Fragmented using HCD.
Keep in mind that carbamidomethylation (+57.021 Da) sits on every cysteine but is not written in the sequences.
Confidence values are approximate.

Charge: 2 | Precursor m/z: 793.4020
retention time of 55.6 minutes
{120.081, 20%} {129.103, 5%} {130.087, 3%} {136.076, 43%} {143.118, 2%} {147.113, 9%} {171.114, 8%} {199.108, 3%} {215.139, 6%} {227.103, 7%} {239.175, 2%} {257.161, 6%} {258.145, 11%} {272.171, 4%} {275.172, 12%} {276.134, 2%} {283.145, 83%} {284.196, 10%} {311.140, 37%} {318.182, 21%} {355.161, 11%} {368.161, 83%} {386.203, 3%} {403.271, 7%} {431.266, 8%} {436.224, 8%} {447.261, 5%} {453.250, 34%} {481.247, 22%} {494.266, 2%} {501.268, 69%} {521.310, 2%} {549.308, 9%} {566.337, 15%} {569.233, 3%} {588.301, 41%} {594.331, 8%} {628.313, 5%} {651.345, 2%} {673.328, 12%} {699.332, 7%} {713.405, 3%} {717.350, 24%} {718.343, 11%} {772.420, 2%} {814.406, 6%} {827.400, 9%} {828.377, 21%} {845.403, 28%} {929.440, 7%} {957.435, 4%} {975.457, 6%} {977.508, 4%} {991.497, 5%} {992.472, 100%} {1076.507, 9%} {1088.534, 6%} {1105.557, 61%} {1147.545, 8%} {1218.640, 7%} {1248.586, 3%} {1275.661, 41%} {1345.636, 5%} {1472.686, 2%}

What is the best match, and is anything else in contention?
YFGLLFQESPEQK, 99%

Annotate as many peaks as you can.
m/z 147.113: y(1)
m/z 275.172: y(2)
m/z 501.268: y(4)
m/z 588.301: y(5)
m/z 717.350: y(6)
m/z 845.403: y(7)
m/z 992.472: y(8)
m/z 1105.557: y(9)
m/z 1218.640: y(10)
m/z 1275.661: y(11)
m/z 311.140: b(2)
m/z 368.161: b(3)
m/z 481.247: b(4)
m/z 594.331: b(5)
m/z 129.103: y(1)-18
m/z 130.087: y(1)-17
m/z 257.161: y(2)-18
m/z 258.145: y(2)-17
m/z 386.203: y(3)-18
m/z 699.332: y(6)-18
m/z 827.400: y(7)-18
m/z 828.377: y(7)-17
m/z 1088.534: y(9)-17
m/z 283.145: a(2)
m/z 453.250: a(4)
m/z 566.337: a(5)
m/z 143.118: int(GL-28)
m/z 171.114: int(GL)
m/z 199.108: int(PE-28)
m/z 227.103: int(PE)
m/z 276.134: int(FQ)
m/z 284.196: int(GLL)
m/z 318.182: int(FGL)
m/z 355.161: int(PEQ)
m/z 431.266: int(FGLL)
m/z 120.081: F immonium
m/z 136.076: Y immonium